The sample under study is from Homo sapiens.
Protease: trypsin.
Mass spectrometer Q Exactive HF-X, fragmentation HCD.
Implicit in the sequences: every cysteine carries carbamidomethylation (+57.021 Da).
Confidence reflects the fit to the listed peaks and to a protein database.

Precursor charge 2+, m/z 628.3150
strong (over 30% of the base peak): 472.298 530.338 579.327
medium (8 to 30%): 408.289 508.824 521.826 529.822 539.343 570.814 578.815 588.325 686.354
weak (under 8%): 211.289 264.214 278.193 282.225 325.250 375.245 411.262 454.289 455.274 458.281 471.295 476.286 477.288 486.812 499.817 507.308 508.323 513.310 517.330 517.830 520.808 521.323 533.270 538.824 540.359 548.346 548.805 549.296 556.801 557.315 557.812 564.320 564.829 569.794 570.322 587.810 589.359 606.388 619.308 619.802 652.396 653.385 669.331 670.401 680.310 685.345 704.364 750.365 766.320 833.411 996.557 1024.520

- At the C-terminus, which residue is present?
  It is arginine (R).

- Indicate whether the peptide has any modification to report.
  Yes, a heavy SILAC label on R1, a heavy SILAC label on R2, phosphorylation on T3, phosphorylation on T5 and a heavy SILAC label on R9.

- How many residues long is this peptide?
  Number of residues: 9.

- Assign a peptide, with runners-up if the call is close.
  R[Label:13C(6)]R[Label:13C(6)]T[Phospho]PT[Phospho]PPPR[Label:13C(6)]
Est. probability: 0.99

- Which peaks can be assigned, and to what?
  579.327 is precursor-H3PO4++, 472.298 is y4, 686.354 is b5-H3PO4, 408.289 is b3-H3PO4, 454.289 is y4-H2O, 325.250 is b2, 375.245 is y3, 455.274 is y4-NH3, 619.802 is precursor-NH3++, 750.365 is y6, 619.308 is precursor-H2O++, 278.193 is y2, 766.320 is b5-H2O